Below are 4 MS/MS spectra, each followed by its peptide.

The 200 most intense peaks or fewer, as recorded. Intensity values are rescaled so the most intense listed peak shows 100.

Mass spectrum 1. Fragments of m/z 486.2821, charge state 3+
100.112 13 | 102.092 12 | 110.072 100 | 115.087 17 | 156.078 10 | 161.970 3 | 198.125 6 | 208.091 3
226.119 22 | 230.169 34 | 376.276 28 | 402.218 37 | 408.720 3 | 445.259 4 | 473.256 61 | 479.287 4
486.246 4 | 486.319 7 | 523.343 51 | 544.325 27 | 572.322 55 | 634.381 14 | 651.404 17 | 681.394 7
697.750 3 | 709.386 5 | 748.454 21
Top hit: [TMT6plex]-GDAVHPQFK[TMT6plex], very strong
Share of listed intensity explained: 85%
Bond coverage: 7 of 8
Specificity: one end was not made by the enzyme
Order not shown by the fragments: G1-D2
Marked peaks:
m/z 110.07: imm H
m/z 473.26: b3
m/z 572.32: b4
m/z 523.34: y2
m/z 402.22: b2
m/z 230.17: whole tag
m/z 376.28: y1
m/z 544.33: a4
m/z 226.12: internal PQ
m/z 748.45: y4
m/z 651.40: y3
m/z 634.38: y3-17
m/z 198.13: internal PQ-28
m/z 709.39: b5
m/z 445.26: a3

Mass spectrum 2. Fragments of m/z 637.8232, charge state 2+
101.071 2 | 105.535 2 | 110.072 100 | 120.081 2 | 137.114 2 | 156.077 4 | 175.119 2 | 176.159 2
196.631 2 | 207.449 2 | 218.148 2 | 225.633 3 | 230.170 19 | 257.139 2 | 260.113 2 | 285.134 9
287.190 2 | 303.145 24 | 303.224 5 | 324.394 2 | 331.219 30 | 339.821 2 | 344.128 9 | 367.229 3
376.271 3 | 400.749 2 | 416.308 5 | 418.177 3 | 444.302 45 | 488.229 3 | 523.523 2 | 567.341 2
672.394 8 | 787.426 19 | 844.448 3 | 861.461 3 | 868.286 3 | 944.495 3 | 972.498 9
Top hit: [TMT6plex]-TIPMDGQHF, very strong
Share of listed intensity explained: 84%
Bond coverage: 6 of 8
Specificity: one end was not made by the enzyme
Order not shown by the fragments: P3-M4, H8-F9
Marked peaks:
m/z 110.07: imm H
m/z 444.30: b2
m/z 331.22: b1
m/z 303.15: y2
m/z 787.43: b5
m/z 230.17: whole tag
m/z 972.50: b7
m/z 344.13: internal PMD
m/z 285.13: y2-18
m/z 672.39: b4
m/z 416.31: a2
m/z 303.22: a1
m/z 844.45: b6
m/z 488.23: y4
m/z 120.08: imm F
m/z 101.07: imm Q

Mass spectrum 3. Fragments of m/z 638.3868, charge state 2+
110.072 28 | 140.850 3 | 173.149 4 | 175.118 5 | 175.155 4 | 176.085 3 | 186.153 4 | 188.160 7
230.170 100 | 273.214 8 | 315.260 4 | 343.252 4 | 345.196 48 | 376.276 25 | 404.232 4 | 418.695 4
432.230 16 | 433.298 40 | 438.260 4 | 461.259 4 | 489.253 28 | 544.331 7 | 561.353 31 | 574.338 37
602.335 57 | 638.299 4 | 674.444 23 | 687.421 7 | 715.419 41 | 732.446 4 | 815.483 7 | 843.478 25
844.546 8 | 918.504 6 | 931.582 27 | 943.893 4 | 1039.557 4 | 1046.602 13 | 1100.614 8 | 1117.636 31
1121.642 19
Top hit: [TMT6plex]-DSGLLQGK[TMT6plex], very strong
Share of listed intensity explained: 75%
Bond coverage: 7 of 7
Specificity: one end was not made by the enzyme
Order not shown by the fragments: none
Marked peaks:
m/z 230.17: whole tag
m/z 602.34: b4
m/z 345.20: b1
m/z 715.42: b5
m/z 433.30: y2
m/z 574.34: a4
m/z 561.35: y3
m/z 489.25: b3
m/z 931.58: y7
m/z 376.28: y1
m/z 843.48: b6
m/z 674.44: y4
m/z 432.23: b2
m/z 844.55: y6
m/z 815.48: a6
m/z 687.42: a5
m/z 544.33: y3-17
m/z 404.23: a2
m/z 461.26: a3

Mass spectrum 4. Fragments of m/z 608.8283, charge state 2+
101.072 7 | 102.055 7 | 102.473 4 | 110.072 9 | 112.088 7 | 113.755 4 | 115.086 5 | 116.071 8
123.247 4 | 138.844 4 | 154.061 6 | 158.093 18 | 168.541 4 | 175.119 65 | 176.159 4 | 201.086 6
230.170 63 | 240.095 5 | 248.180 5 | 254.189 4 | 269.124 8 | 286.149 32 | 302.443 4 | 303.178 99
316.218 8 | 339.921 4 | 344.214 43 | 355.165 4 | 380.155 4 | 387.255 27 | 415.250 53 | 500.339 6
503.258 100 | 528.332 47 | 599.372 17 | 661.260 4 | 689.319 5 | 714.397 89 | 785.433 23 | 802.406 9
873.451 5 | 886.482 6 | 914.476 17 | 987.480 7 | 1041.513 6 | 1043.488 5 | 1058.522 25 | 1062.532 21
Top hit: [TMT6plex]-NAIADAEQR, very strong
Share of listed intensity explained: 83%
Bond coverage: 8 of 8
Specificity: one end was not made by the enzyme
Order not shown by the fragments: none
Marked peaks:
m/z 503.26: y4
m/z 303.18: y2
m/z 714.40: b5
m/z 175.12: y1
m/z 230.17: whole tag
m/z 415.25: b2
m/z 528.33: b3
m/z 344.21: b1
m/z 286.15: y2-17
m/z 387.26: a2
m/z 785.43: b6
m/z 158.09: y1-17
m/z 914.48: b7
m/z 599.37: b4
m/z 802.41: y7
m/z 316.22: a1
m/z 102.06: imm E
m/z 112.09: imm R-17
m/z 101.07: imm Q
m/z 886.48: a7
m/z 201.09: internal AE
m/z 500.34: a3
m/z 689.32: y6
m/z 873.45: y8

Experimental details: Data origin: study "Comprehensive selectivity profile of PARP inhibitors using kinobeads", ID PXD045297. Species of origin: Homo sapiens. The protease used was trypsin.